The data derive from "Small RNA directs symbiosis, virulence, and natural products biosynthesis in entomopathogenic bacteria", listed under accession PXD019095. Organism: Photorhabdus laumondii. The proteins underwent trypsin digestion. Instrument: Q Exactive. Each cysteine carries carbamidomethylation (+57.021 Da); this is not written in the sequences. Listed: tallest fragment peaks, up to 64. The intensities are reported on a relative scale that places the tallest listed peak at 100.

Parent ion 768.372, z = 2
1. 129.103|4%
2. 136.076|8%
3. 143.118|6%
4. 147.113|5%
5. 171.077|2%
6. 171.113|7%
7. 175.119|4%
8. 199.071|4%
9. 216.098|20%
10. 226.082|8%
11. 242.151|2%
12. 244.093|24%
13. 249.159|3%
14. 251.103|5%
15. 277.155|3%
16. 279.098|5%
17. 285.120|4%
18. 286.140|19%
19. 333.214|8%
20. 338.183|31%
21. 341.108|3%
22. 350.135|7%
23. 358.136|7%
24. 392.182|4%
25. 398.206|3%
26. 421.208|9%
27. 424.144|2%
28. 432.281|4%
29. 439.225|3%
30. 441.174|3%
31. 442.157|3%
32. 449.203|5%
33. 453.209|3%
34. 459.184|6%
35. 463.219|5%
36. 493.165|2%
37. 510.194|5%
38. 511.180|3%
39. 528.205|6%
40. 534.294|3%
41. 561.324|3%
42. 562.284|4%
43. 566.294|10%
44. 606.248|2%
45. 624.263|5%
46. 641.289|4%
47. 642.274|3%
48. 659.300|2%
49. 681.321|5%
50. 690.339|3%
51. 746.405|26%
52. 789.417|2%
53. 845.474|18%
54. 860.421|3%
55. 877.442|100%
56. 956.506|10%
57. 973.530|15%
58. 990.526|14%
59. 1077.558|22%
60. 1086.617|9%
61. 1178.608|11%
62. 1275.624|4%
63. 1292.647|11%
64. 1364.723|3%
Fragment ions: 175.119 y1 +R | 338.183 y2 +Y | 453.209 y3 +D | 566.294 y4 +L | 681.321 y5 +D | 877.442 y7 +PV | 439.225 y7^2+ | 990.526 y8 +L | 1077.558 y9 +S | 1178.608 y10 +T | 1292.647 y11 +N | 244.093 b2 +NE | 358.136 b3 +N | 459.184 b4 +T | 659.300 b6 +SL | 860.421 y7-NH3 | 1275.624 y11-NH3 | 226.082 b2-H2O | 341.108 b3-NH3 | 441.174 b4-H2O | 442.157 b4-NH3 | 528.205 b5-H2O | 641.289 b6-H2O | 642.274 b6-NH3 | 216.098 a2 | 251.103 DY-CO internal | 279.098 DY internal | 392.182 LDY internal | 136.076 Imm-Y
Candidate sequences:
* NENTSLPVDLDYR | 0.99
Mods: none; Chemical formula: C65H102N18O25; Intensity explained: 60%; Bond coverage: 10 of 12; Taxon: Photorhabdus laumondii; Precursor neutral mass: 1534.729 Da; Stretches of unproven order: N1-E2, P7-V8
Probable second peptide in the scan: VADYLQVGQEVSVK [z=2] - 147.113 y1 | 171.113 b2 | 286.140 b3 | 333.214 y3 | 432.281 y4 | 449.203 b4 | 561.324 y5 | 562.284 b5 | 690.339 b6 | 746.405 y7 | 789.417 b7 | 845.474 y8 | 973.530 y9 | 1086.617 y10 | 1364.723 y12